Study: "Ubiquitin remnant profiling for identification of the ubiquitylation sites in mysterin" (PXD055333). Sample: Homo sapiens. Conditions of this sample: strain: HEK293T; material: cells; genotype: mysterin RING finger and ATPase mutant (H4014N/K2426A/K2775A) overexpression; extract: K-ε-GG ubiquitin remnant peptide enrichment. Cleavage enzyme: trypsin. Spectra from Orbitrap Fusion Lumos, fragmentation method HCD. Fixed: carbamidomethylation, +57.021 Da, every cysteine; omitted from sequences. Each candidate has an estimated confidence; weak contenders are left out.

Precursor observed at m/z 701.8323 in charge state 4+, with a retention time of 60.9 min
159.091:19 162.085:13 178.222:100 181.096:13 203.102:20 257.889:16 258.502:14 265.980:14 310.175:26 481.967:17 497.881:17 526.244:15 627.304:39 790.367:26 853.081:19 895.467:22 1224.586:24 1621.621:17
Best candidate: TEGEHSK(gg)EVIKPYDWTYTTDYK
Match probability: 50%
Competing matches: TEGEHSKEVIK(gg)PYDWTYTTDYK [10%]
These differ only in where the modification sits.
Observed mass: 2803.300 Da
Matched peaks under the best match:
159.091 19 immonium W
162.085 13 unknown
178.222 100 unknown
181.096 13 unknown
203.102 20 a2
257.889 16 unknown
258.502 14 unknown
265.980 14 unknown
310.175 26 y2
481.967 17 unknown
497.881 17 unknown
526.244 15 y4
627.304 39 y5
790.367 26 y6
853.081 19 unknown
895.467 22 unknown
1224.586 24 b10
1621.621 17 unknown